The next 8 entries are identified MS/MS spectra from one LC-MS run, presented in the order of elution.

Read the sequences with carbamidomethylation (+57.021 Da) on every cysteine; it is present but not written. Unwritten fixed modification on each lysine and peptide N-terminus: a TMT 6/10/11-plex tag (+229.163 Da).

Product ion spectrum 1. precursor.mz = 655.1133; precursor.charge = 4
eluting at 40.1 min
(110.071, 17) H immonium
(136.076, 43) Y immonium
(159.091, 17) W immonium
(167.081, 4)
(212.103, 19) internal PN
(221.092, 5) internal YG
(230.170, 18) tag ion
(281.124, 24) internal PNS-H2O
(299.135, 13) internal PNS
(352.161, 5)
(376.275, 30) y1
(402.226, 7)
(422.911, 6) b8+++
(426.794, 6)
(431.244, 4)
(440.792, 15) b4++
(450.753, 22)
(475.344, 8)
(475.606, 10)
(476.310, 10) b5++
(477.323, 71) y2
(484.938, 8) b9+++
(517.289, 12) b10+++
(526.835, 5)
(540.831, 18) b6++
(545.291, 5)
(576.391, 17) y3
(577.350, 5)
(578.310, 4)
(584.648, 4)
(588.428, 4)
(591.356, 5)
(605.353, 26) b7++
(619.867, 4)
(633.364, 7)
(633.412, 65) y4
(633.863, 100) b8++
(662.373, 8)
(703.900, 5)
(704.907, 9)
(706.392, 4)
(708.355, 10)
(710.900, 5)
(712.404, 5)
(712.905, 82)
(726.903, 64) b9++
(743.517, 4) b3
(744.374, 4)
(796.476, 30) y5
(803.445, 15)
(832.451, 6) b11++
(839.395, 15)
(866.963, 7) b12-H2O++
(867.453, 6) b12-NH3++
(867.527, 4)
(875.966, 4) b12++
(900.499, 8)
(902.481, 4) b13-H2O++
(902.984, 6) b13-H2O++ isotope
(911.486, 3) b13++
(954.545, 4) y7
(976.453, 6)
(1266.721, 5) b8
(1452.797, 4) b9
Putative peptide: KGVHAEEGWPNSAYGVTK
Match confidence: 0.99
Calculated mass: 2616.4269 Da
Share of listed intensity explained: 70%

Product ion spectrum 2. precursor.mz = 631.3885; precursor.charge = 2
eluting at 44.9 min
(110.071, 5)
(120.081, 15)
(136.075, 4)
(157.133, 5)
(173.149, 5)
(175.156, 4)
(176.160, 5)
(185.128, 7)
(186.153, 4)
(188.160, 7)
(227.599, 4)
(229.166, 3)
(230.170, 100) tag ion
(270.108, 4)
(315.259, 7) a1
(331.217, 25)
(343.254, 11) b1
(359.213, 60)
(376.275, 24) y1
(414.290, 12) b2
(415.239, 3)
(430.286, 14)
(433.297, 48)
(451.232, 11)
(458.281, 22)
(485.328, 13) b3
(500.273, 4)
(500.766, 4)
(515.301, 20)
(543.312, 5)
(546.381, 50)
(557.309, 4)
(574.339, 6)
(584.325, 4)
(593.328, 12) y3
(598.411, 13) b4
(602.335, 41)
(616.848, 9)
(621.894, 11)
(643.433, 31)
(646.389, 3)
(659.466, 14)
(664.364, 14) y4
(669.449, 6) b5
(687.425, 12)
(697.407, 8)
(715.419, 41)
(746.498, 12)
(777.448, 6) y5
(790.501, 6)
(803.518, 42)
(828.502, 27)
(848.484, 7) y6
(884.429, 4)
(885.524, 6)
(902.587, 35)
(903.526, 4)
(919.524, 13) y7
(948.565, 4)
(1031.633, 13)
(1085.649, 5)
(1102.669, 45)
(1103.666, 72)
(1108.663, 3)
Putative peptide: IAALAGCK
Match confidence: 0.85
Calculated mass: 1260.7630 Da
Share of listed intensity explained: 23%
Likely also present: EVGSIIGK, 2+, precursor 630.90. Ions: y2 433.297, b2 458.281, b3 515.301, y3 546.381, b4 602.335, y4 659.466, b5 715.419, y5 746.498, y6 803.518, b6 828.502, b7 885.524, y7 902.587

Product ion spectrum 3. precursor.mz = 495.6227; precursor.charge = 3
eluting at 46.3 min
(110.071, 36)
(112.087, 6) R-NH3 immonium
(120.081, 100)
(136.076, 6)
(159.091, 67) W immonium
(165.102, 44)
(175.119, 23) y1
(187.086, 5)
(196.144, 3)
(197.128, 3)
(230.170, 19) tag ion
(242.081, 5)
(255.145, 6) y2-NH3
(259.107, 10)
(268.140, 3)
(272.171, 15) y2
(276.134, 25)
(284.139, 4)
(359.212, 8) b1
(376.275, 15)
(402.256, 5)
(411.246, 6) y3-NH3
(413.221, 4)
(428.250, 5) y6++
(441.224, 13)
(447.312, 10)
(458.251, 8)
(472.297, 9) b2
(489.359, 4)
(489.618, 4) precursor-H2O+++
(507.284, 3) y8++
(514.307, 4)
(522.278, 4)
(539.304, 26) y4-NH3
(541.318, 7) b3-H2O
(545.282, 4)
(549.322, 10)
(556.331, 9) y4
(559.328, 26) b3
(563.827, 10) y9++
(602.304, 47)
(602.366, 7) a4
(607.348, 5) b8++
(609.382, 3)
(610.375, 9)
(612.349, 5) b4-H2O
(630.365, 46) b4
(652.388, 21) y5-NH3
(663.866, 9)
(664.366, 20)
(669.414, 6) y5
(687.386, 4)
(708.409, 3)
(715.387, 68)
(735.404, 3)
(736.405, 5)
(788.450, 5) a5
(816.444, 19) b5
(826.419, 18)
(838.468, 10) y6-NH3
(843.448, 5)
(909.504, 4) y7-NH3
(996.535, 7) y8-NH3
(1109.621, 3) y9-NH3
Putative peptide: ELSAWIQRPR
Match confidence: 0.99
Calculated mass: 1483.8462 Da
Share of listed intensity explained: 43%

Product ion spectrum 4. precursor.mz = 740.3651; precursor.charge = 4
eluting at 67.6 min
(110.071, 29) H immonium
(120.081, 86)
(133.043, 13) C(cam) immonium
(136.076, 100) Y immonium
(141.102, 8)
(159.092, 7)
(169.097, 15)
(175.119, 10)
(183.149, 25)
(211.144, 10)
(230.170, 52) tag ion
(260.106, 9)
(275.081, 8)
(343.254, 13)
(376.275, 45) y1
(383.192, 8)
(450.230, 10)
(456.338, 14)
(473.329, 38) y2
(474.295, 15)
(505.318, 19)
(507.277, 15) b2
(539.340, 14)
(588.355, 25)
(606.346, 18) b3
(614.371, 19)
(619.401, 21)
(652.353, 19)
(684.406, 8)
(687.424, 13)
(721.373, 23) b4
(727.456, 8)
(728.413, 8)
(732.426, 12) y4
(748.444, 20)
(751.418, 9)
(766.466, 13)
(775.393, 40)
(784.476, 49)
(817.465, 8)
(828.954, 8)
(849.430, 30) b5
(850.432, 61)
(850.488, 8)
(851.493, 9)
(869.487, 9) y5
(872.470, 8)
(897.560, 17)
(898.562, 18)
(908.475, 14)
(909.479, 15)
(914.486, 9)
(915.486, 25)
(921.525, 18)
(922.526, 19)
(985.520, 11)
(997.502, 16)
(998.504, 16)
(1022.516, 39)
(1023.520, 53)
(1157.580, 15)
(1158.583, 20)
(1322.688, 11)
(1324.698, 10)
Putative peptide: NYVDQYSEVCVQMLMHMQPK
Match confidence: 0.90
Calculated mass: 2957.4314 Da
Share of listed intensity explained: 29%
Likely also present: AIAELGIYPAVDPLDSTSR, 3+, precursor 739.74. Ions: y1 175.119, y4 450.230, b4 614.371, b5 727.456, y7 775.393, b6 784.476, b7 897.560, y11 1157.580

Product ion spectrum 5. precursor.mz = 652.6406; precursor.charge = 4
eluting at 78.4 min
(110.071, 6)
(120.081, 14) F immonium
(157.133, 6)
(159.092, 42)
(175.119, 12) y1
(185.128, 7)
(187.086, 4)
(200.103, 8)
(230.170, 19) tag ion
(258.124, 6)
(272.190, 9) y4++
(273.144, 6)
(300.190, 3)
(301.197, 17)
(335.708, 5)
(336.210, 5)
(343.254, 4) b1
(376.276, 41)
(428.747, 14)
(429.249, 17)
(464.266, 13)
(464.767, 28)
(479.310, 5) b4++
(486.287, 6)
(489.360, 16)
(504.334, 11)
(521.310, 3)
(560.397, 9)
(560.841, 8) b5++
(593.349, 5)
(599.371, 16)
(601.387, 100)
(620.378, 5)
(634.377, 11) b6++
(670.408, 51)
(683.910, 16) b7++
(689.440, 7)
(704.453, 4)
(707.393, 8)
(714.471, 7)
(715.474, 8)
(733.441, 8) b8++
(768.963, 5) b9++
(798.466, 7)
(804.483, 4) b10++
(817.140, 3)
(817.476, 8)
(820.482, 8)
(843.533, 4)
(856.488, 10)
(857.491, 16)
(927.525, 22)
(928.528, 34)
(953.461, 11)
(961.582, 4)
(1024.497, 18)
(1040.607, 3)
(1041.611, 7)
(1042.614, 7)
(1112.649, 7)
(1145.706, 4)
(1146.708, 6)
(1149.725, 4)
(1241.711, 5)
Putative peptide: LKQEYFVVAATLQDVIRR
Match confidence: 0.90
Calculated mass: 2606.5314 Da
Share of listed intensity explained: 15%
Likely also present: ANAIAWALAQIPQK, 3+, precursor 651.73. Ions: y1 376.276, b3 486.287, y2 504.334, b4 599.371, y3 601.387, b5 670.408, y4 714.471, b6 856.488, b7 927.525, b8 1040.607

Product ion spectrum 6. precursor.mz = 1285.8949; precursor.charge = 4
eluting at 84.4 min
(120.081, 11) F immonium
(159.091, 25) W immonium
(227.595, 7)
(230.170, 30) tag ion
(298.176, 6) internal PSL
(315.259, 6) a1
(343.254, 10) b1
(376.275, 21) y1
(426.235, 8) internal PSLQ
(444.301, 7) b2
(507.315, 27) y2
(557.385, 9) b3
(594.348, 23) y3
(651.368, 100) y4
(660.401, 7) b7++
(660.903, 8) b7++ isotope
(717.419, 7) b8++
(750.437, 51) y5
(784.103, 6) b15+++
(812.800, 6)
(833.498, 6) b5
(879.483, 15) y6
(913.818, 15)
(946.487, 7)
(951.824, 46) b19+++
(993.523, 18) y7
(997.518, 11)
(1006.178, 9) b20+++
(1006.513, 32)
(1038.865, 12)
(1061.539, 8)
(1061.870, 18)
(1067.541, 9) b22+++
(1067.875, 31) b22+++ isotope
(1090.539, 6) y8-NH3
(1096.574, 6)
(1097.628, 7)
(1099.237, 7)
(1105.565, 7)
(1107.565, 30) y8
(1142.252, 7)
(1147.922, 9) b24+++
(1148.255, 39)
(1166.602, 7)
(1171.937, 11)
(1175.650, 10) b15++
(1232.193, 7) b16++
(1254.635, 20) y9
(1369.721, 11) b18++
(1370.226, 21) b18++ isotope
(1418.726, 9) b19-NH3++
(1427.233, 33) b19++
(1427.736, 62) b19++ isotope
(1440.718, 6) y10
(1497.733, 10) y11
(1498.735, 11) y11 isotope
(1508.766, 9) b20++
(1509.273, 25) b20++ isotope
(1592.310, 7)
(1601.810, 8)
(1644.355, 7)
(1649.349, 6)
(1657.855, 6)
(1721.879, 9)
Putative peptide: ITIFEKENFIGRQWEICDDYPSLQAMGWFNNEVGSMK
Match confidence: 0.99
Calculated mass: 5139.5541 Da
Share of listed intensity explained: 76%

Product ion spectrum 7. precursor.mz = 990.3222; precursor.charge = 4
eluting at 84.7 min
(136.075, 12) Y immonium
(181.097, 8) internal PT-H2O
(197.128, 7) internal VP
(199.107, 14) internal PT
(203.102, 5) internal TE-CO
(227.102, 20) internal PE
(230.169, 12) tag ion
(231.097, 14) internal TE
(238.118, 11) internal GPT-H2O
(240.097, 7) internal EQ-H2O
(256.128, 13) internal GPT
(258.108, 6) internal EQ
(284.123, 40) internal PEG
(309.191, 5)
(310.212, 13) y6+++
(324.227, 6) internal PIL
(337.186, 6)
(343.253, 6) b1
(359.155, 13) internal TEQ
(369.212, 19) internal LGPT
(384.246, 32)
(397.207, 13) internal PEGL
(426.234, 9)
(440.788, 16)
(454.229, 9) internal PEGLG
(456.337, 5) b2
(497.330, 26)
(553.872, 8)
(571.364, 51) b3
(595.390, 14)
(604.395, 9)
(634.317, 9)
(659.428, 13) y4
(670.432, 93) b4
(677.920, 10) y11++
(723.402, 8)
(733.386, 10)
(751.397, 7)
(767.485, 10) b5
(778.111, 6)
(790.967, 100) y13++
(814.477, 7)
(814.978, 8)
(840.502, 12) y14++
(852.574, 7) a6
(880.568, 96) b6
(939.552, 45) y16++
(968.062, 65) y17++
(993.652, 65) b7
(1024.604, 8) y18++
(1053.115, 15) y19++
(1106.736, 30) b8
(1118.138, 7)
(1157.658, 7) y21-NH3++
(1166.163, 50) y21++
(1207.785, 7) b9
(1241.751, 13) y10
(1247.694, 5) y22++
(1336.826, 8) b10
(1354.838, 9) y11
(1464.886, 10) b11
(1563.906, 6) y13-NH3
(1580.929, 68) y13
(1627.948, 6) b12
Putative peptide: LLDVPILLTEQYPEGLGPTVPELGAQGIRPVSK
Match confidence: 0.99
Calculated mass: 3957.2596 Da
Share of listed intensity explained: 85%

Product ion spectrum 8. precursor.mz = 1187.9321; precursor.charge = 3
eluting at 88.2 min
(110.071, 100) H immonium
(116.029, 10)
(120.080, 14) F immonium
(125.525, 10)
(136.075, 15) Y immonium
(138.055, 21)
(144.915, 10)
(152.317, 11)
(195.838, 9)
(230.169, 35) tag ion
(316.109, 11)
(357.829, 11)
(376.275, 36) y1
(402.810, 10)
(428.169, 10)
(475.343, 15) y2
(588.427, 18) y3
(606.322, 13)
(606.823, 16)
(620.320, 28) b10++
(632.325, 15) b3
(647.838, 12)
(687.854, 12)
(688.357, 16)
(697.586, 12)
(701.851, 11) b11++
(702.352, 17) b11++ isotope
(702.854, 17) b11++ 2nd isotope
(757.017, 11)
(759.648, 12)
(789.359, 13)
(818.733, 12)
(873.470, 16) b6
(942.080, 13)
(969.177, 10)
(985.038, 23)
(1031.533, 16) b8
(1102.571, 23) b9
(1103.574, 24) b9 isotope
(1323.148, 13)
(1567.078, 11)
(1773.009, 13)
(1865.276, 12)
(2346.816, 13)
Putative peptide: CLELGAASAHYIAGTMEDMTFAEQFIVK
Match confidence: 0.90
Calculated mass: 3560.7759 Da
Share of listed intensity explained: 53%

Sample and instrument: Species of origin: Mus musculus. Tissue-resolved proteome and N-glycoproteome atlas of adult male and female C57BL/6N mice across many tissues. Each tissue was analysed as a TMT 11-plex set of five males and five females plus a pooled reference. Proteins were cut into peptides with trypsin. Instrument = Orbitrap Exploris 240; fragmentation = HCD.